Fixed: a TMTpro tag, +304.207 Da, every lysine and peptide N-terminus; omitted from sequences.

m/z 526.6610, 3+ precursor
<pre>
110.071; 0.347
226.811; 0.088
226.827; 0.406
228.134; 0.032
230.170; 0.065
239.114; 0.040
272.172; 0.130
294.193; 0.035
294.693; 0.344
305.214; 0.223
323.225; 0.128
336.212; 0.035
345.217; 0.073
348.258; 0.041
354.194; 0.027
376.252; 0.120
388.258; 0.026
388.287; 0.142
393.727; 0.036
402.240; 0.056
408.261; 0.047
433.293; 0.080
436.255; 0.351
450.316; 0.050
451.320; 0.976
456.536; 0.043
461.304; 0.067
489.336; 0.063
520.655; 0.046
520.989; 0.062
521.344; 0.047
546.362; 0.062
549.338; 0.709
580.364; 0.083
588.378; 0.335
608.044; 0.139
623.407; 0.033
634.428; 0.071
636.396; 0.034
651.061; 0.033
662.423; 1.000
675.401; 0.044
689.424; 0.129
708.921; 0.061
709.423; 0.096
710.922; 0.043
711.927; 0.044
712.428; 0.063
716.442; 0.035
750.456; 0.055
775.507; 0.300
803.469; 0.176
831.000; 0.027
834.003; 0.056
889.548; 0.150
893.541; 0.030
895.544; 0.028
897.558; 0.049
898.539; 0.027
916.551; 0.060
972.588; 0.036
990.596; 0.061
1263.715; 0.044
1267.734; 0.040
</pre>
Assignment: MLLINTHK (0.75) or MLLLNTHK (0.25)
Precursor neutral mass: 1576.961 Da
Fragment assignments for the first candidate: 110.071: immonium H, 228.134: IN internal, 239.114: TH internal, 294.693: y2 2+, 305.214: cleaved tag, 336.212: y3-H2O 2+, 345.217: y3 2+, 393.727: y4-NH3 2+, 402.240: y4 2+, 408.261: a1, 436.255: b1, 451.320: y1, 520.655: prec-H2O 3+, 520.989: prec-NH3 3+, 521.344: a2, 549.338: b2, 588.378: y2, 634.428: a3, 662.423: b3, 689.424: y3, 775.507: b4, 803.469: y4, 889.548: b5, 898.539: y5-H2O, 916.551: y5, 972.588: b6-H2O, 990.596: b6

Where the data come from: The sample derives from Bdellovibrio bacteriovorus HD100. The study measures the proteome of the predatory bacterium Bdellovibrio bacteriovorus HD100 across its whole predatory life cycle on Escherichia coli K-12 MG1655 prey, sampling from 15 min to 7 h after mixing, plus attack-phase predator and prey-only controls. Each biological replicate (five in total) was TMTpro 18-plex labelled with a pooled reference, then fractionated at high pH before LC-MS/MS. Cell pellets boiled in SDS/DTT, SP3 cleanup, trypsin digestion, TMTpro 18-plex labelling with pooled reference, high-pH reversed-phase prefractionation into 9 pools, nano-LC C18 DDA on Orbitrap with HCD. Sample details: strain: HD100 and K-12 MG1655; material: cell pellet; genotype: wild type; medium: Ca/HEPES buffer. Cleavage enzyme: trypsin. Data were collected on Orbitrap Fusion Lumos.